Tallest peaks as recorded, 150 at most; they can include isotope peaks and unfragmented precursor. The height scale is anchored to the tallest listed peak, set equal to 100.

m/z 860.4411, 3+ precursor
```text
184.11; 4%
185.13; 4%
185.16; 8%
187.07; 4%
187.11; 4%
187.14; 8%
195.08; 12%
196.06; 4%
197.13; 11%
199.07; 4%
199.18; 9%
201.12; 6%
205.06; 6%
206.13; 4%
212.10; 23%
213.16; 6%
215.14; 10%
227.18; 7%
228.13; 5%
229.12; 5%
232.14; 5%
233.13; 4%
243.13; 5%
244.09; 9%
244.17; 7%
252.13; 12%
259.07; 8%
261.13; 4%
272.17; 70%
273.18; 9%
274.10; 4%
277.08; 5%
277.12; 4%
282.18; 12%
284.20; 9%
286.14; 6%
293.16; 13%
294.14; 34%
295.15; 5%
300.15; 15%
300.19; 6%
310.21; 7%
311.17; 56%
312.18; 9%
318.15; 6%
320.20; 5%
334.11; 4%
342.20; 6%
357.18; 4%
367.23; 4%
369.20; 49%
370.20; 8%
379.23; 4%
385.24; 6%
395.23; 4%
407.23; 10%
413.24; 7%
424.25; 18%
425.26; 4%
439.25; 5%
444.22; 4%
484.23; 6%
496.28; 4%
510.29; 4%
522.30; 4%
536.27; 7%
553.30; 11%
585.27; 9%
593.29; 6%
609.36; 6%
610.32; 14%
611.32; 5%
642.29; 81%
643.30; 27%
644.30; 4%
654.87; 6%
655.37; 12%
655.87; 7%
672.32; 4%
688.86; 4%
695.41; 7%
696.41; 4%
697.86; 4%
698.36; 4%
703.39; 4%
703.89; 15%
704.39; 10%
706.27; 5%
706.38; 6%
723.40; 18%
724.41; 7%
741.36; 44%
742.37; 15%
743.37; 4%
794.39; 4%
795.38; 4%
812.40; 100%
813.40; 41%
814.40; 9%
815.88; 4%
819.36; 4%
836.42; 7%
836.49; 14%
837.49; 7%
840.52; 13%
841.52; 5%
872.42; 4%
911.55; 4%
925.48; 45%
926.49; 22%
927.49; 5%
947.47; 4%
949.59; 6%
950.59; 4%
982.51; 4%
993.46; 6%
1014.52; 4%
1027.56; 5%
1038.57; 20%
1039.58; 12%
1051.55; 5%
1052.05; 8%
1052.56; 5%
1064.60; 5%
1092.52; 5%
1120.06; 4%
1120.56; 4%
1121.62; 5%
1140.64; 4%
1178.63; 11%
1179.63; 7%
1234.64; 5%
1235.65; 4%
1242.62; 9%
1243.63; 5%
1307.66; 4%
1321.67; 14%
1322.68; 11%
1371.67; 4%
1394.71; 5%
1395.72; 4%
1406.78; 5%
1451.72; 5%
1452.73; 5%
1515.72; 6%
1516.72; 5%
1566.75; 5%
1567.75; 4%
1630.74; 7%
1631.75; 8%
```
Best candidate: NPVLEGILLDGSEGM(+15.99)LIAVGTDGHR, confident
Modified residues: oxidation on M15
Chemical formula: C110H183N31O38S
Calculated mass: 2578.3061 Da
Precursor error: -1.8 ppm
Bond coverage: 21 of 24
Source protein: Beta sliding clamp (dnaN, B5Y6P1)
Protein positions: 150-174
Taxon: Coprothermobacter proteolyticus
Peaks accounted for: 369.20: y3 | 484.23: y4 | 585.27: y5 | 642.29: y6 | 741.36: y7 | 812.40: y8 | 925.48: y9 | 1038.57: y10 | 1242.62: y12 | 1371.67: y13 | 1515.72: y15 | 1630.74: y16 | 815.88: y16²⁺ | 872.42: y17²⁺ | 212.10: b2 | 311.17: b3 | 424.25: b4 | 553.30: b5 | 610.32: b6 | 723.40: b7 | 836.49: b8 | 1064.60: b10 | 1121.62: b11 | 1394.71: b14 | 794.39: y8-H2O | 795.38: y8-NH3 | 1178.63: y12-CH4SO | 1307.66: y13-CH4SO | 1451.72: y15-CH4SO | 1566.75: y16-CH4SO | 195.08: b2-NH3 | 293.16: b3-H2O | 294.14: b3-NH3 | 407.23: b4-NH3 | 536.27: b5-NH3 | 593.29: b6-NH3 | 706.38: b7-NH3 | 184.11: a2 | 695.41: a7 | 185.13: internal IA | 185.16: internal VL-CO | 187.07: internal EG | 197.13: internal PV | 199.18: internal IL-CO | 201.12: internal LD-CO | 205.06: internal GM(+15.99) | 213.16: internal VL | 215.14: internal LE-CO | 227.18: internal IL | 228.13: internal AVG | 229.12: internal LD | 233.13: internal M(+15.99)L-CO | 243.13: internal LE | 261.13: internal M(+15.99)L | 274.10: internal GSE | 284.20: internal GIL | 286.14: internal LDG | 300.15: internal LEG | 310.21: internal PVL | 318.15: internal GM(+15.99)L | 334.11: internal EGM(+15.99) | 342.20: internal VLE | 413.24: internal LEGI | 439.25: internal PVLE | 496.28: internal PVLEG | 609.36: internal PVLEGI | 295.15: b3-NH3 M+1 | 312.18: b3 M+1 | 370.20: y3 M+1 | 425.26: b4 M+1 | 611.32: b6 M+1 | 643.30: y6 M+1 | 644.30: y6 M+2 | 696.41: a7 M+1 | 724.41: b7 M+1 | 742.37: y7 M+1 | 743.37: y7 M+2 | 813.40: y8 M+1 | 814.40: y8 M+2 | 837.49: b8 M+1 | 926.49: y9 M+1 | 927.49: y9 M+2 | 1039.58: y10 M+1 | 1179.63: y12-CH4SO M+1 | 1243.63: y12 M+1 | 1395.72: b14 M+1 | 1452.73: y15-CH4SO M+1 | 1516.72: y15 M+1 | 1567.75: y16-CH4SO M+1 | 1631.75: y16 M+1

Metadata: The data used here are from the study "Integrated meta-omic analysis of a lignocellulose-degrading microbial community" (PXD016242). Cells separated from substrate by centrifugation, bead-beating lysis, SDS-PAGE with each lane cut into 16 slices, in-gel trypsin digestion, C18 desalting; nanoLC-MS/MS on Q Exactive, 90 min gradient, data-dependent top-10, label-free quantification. Sample conditions: organism: SEM1b microbial consortium (Ruminiclostridium thermocellum, Coprothermobacter proteolyticus, Methanothermobacter thermautotrophicus and others); material: cells from culture; medium: spruce cellulose medium; time: 13 h. Proteolytic enzyme: trypsin. The mass spectrometer used was Q Exactive, with HCD as the fragmentation method.